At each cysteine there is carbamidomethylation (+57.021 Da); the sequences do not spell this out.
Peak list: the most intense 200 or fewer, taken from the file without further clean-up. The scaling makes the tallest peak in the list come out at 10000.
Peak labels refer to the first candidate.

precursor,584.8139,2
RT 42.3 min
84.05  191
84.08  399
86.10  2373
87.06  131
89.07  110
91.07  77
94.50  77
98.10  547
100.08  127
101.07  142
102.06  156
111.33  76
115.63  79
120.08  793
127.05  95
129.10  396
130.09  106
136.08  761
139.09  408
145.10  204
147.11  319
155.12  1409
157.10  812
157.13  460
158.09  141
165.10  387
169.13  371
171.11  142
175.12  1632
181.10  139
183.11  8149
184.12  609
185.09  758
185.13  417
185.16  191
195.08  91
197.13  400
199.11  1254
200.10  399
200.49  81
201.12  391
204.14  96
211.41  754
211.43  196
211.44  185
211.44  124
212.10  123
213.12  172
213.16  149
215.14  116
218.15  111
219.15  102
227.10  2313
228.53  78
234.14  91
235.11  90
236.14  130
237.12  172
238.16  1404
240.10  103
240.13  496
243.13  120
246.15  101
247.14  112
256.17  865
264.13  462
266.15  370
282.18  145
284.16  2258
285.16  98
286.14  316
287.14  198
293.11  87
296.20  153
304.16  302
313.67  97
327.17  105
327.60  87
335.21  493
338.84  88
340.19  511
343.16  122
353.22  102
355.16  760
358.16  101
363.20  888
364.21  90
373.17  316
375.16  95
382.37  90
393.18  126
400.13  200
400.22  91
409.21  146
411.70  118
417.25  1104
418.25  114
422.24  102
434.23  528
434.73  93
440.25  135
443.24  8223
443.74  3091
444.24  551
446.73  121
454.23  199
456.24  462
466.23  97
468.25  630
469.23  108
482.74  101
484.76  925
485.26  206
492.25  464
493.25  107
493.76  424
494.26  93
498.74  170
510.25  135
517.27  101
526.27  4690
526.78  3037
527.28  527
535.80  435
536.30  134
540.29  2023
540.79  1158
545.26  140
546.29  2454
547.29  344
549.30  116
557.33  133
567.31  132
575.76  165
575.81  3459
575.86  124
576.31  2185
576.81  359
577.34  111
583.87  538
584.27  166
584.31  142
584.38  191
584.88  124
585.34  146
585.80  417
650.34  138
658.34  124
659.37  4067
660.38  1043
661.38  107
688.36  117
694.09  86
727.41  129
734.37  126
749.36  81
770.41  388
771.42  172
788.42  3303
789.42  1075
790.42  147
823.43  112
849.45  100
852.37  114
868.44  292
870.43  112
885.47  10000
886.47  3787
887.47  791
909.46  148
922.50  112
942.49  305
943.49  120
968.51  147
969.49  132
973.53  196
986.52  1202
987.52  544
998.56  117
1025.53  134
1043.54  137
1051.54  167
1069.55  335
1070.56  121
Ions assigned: 175.12 (y1 +R), 304.16 (y2 +E), 417.25 (y3 +I), 546.29 (y4 +E), 659.37 (y5 +I), 788.42 (y6 +E), 885.47 (y7 +P), 443.24 (y7++), 986.52 (y8 +T), 493.76 (y8++), 1043.54 (y9 +G), 183.11 (b2 +[Delta:H(2)C(2)]-VG), 284.16 (b3 +T), 510.25 (b5 +PE), 158.09 (y1-NH3), 287.14 (y2-NH3), 400.22 (y3-NH3), 770.41 (y6-H2O), 868.44 (y7-NH3), 434.23 (y7-H2O++), 968.51 (y8-H2O), 969.49 (y8-NH3), 484.76 (y8-H2O++), 1025.53 (y9-H2O), 165.10 (b2-H2O), 266.15 (b3-H2O), 363.20 (b4-H2O), 492.25 (b5-H2O), 734.37 (b7-H2O), 98.10 (a1), 155.12 (a2), 256.17 (a3), 575.81 (parent-H2O++), 171.11 (TP-CO internal), 181.10 (TP-H2O internal), 199.11 (TP internal), 215.14 (EI-CO internal), 227.10 (PE internal), 243.13 (EI internal), 340.19 (PEI internal), 469.23 (PEIE internal), 485.26 (EIEI internal), 84.05 (imm. E-H2O), 86.10 (imm. L/I), 102.06 (imm. E), 184.12 (b2 isotope), 285.16 (b3 isotope), 364.21 (b4-H2O isotope), 418.25 (y3 isotope), 434.73 (y7-H2O++ isotope), 443.74 (y7++ isotope), 444.24 (y7++ 2nd isotope), 493.25 (b5-H2O isotope), 494.26 (y8++ isotope), 547.29 (y4 isotope), 576.31 (parent-H2O++ isotope), 660.38 (y5 isotope), 661.38 (y5 2nd isotope), 771.42 (y6-H2O isotope), 789.42 (y6 isotope), 790.42 (y6 2nd isotope), 886.47 (y7 isotope), 887.47 (y7 2nd isotope), 987.52 (y8 isotope)
Assignment: [Delta:H(2)C(2)]-VGTPEIEIER, moderate, 75%

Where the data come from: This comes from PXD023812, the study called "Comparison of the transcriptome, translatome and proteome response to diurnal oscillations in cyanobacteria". Organism: Synechocystis sp. PCC 6803 substr. GT-I. Recorded for this sample: strain: PCC 6803 substrain GT-I; material: cells; medium: BG-11; setting: turbidostat photobioreactor, artificial day-night light regime, 7% CO2. Enzyme used for proteolysis: trypsin. Fragmentation was carried out by HCD, with Q Exactive HF as the instrument.